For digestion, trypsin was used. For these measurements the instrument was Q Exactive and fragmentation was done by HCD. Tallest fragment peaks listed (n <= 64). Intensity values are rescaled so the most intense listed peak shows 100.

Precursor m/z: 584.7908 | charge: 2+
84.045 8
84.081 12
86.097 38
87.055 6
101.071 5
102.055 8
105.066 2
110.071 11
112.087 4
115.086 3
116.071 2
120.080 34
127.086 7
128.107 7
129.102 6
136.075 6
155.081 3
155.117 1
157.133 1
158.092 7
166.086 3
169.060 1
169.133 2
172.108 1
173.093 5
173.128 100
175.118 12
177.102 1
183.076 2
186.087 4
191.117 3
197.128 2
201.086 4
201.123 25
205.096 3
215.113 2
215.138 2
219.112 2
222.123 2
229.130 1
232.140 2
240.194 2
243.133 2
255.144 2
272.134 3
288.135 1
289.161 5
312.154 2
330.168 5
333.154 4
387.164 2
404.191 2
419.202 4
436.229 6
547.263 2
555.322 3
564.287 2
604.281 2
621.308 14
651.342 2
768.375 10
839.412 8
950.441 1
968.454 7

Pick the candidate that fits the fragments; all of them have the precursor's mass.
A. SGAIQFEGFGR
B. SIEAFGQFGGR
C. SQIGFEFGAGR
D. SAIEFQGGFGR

Candidate B, SIEAFGQFGGR. The b and y ion matches total 3 for A, 11 for B, 2 for C and 5 for D.

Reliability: 99%
Fragment ions: imm. E-H2O at 84.045; imm. L/I at 86.097; imm. Q at 101.071; imm. E at 102.055; imm. R-NH3 at 112.087; imm. F at 120.080; y(1)-NH3 at 158.092; int. EA-CO at 173.093; a(2) at 173.128; y(1) at 175.118; int. FG-CO at 177.102; int. EA-H2O at 183.076; int. GQ at 186.087; int. AF-CO at 191.117; int. EA at 201.086; b(2) at 201.123; int. FG at 205.096; y(2)-NH3 at 215.113; int. IE-CO at 215.138; int. AF at 219.112; y(2) at 232.140; int. IE at 243.133; y(3)-NH3 at 272.134; y(3) at 289.161; b(3)-H2O at 312.154; b(3) at 330.168; int. FGQ at 333.154; int. AFGQ at 404.191; y(4)-NH3 at 419.202; y(4) at 436.229; y(5)-NH3 at 547.263; y(5) at 564.287; y(6)-NH3 at 604.281; y(6) at 621.308; y(7) at 768.375; y(8) at 839.412; y(9)-H2O at 950.441; y(9) at 968.454